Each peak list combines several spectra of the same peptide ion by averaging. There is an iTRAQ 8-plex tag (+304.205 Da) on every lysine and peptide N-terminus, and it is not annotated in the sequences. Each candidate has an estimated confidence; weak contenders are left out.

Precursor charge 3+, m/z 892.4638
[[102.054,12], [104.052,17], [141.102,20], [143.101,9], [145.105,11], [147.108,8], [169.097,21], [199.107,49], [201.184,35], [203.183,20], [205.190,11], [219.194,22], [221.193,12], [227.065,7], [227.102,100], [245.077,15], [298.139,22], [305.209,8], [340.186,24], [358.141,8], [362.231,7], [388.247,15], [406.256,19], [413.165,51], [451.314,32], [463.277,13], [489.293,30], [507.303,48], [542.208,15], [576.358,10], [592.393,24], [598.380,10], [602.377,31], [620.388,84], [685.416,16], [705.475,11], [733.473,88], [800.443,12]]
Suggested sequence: TTILPAEDEMPEIMDSFK (confidence 90%)
PTMs: only the fixed ones
Elemental formula: C104[13C]14H191N25[15N]2O38S2
Calculated mass: 2674.3695 Da
Matched intensity: 82%
Bond coverage: 8 of 17
Species: Arabidopsis thaliana
Identified fragments: 102.054 (imm E) | 104.052 (imm M) | 141.102 (int(PA-CO)) | 169.097 (int(PA)) | 199.107 (int(PE-CO)) | 227.065 (int(ED-H2O)) | 227.102 (int(PE)) | 245.077 (int(ED)) | 298.139 (int(PAE)) | 305.209 (intact tag) | 340.186 (int(PEI)) | 358.141 (int(EMP)) | 406.256 (b1) | 413.165 (int(PAED)) | 451.314 (y1) | 489.293 (b2-H2O) | 507.303 (b2) | 542.208 (int(PAEDE)) | 592.393 (a3) | 598.380 (y2) | 602.377 (b3-H2O) | 620.388 (b3) | 685.416 (y3) | 705.475 (a4) | 733.473 (b4) | 800.443 (y4)

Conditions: Species of origin: Arabidopsis thaliana. Fragmentation was done with HCD.